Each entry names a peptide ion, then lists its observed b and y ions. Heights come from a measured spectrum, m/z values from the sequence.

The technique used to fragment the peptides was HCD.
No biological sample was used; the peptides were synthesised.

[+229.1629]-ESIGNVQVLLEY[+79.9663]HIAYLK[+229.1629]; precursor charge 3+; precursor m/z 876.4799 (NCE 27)
	376.276 / 57 <y1>
	487.305 / 19 <y6^2>
	489.360 / 28 <y2>
	608.820 / 28 <y7^2>
	652.423 / 31 <y3>
	723.460 / 100 <y4>
	729.883 / 35 <y9^2>
	730.393 / 22 <b5>
	786.425 / 11 <y10^2>
	836.544 / 28 <y5>
	896.448 / 88 <b13^2>
	952.990 / 68 <b14^2>
	957.520 / 15 <b7>
	973.603 / 18 <y6>
	988.508 / 48 <b15^2>
	1056.589 / 26 <b8>
	1070.040 / 25 <b16^2>
	1126.582 / 29 <b17^2>
	1169.673 / 30 <b9>
	1411.799 / 17 <b11>

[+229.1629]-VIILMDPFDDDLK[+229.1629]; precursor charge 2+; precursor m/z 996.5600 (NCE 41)
	329.239 / 100 <b1>
	376.276 / 33 <y1>
	442.323 / 95 <b2>
	489.360 / 50 <y2>
	555.407 / 58 <b3>
	604.387 / 20 <y3>
	668.491 / 26 <b4>
	719.414 / 15 <y4>
	799.531 / 4 <b5>
	834.441 / 6 <y5>
	914.558 / 17 <b6>
	981.509 / 3 <y6>
	1078.562 / 30 <y7>
	1193.589 / 2 <y8>
	1324.629 / 1 <y9>
	1437.713 / 1 <y10>

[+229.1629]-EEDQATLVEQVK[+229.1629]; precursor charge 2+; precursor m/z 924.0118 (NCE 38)
	359.213 / 27 <b1>
	376.276 / 71 <y1>
	475.344 / 31 <y2>
	488.255 / 22 <b2>
	603.282 / 100 <b3>
	603.403 / 30 <y3>
	731.341 / 36 <b4>
	732.445 / 31 <y4>
	802.378 / 34 <b5>
	831.514 / 20 <y5>
	903.426 / 40 <b6>
	944.598 / 14 <y6>
	1016.510 / 34 <b7>
	1045.646 / 14 <y7>
	1115.578 / 24 <b8>
	1244.621 / 17 <b9>
	1359.768 / 3 <y10>
	1372.679 / 10 <b10>
	1471.748 / 5 <b11>
	1488.811 / 2 <y11>

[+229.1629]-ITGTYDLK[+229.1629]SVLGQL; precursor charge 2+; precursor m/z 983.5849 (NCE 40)
	132.102 / 2 <y1>
	260.160 / 2 <y2>
	317.182 / 3 <y3>
	343.254 / 100 <b1>
	444.302 / 35 <b2>
	501.323 / 22 <b3>
	602.371 / 22 <b4>
	675.905 / 38 <b8^2>
	719.421 / 46 <b9^2>
	765.434 / 10 <b5>
	768.956 / 15 <b10^2>
	825.498 / 10 <b11^2>
	854.008 / 6 <b12^2>
	880.461 / 78 <b6>
	918.038 / 3 <b13^2>
	973.624 / 9 <y7>
	993.545 / 15 <b7>
	1086.708 / 9 <y8>
	1201.735 / 3 <y9>
	1350.803 / 4 <b8>
	1437.835 / 1 <b9>
	1465.846 / 2 <y11>
	1522.868 / 2 <y12>
	1623.916 / 2 <y13>

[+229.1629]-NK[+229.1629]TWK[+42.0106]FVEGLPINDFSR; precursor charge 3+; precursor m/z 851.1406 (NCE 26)
	175.119 / 4 <y1>
	262.151 / 2 <y2>
	351.239 / 2 <b2^2>
	401.763 / 3 <b3^2>
	409.219 / 18 <y3>
	424.717 / 12 <y7^2>
	494.803 / 14 <b4^2>
	579.855 / 38 <b5^2>
	638.289 / 3 <y5>
	653.390 / 40 <b6^2>
	702.924 / 50 <b7^2>
	767.445 / 53 <b8^2>
	795.956 / 39 <b9^2>
	848.426 / 66 <y7>
	852.498 / 100 <b10^2>
	957.566 / 4 <b12^2>
	961.510 / 6 <y8>
	1018.532 / 21 <y9>
	1072.101 / 10 <b14^2>
	1147.574 / 15 <y10>
	1246.643 / 9 <y11>
	1305.772 / 3 <b6>
	1393.711 / 5 <y12>